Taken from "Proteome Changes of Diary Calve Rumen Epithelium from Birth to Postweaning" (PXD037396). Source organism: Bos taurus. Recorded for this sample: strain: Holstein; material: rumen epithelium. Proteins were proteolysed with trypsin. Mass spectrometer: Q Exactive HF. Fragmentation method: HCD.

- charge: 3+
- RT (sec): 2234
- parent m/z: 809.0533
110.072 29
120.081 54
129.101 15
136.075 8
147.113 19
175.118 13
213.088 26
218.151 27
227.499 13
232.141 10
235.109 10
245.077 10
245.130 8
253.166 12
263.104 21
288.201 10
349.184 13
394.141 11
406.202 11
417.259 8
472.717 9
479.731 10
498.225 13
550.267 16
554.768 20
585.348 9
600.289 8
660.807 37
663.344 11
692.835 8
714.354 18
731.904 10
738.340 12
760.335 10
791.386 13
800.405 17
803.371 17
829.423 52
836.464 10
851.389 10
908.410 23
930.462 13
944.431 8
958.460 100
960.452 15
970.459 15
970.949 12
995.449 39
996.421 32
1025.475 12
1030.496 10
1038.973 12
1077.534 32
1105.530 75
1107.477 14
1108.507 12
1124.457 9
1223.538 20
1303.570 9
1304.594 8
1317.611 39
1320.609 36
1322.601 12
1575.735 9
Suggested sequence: LRFPAEDEFPDLSGHNNHMAK
ID confidence: 99%
Close rivals: nothing close
Molecular formula: C106H157N31O33S; Calculated mass: 2424.1281 Da; Precursor error: +4.1 ppm; Explained intensity: 71%; Cleavages seen: 15 of 20; Source protein: Creatine kinase B-type (CKB, Q5EA61); Location: 12-32; Species: Bos taurus; Order taken from the database: L1-F3, P4-A5, E6-D7, H15-N16
Annotated peaks:
110.072	immonium H
120.081	immonium F
129.101	y1-H2O
147.113	y1
213.088	int. PD
218.151	y2
245.077	int. ED
245.130	int. FP
253.166	b2-NH3
349.184	y3
406.202	b7-H2O++
417.259	b3
479.731	b8++
498.225	y9++
554.768	y10++
585.348	b5
600.289	y5
660.807	y12++
803.371	precursor-NH3+++
829.423	b7
851.389	y7
908.410	y8
930.462	a8
958.460	b8
970.459	b17++
995.449	y9
996.421	y18-NH3++
1038.973	b18++
1077.534	a9
1105.530	b9
1223.538	y11
1303.570	y12-NH3
1317.611	b11
1320.609	y12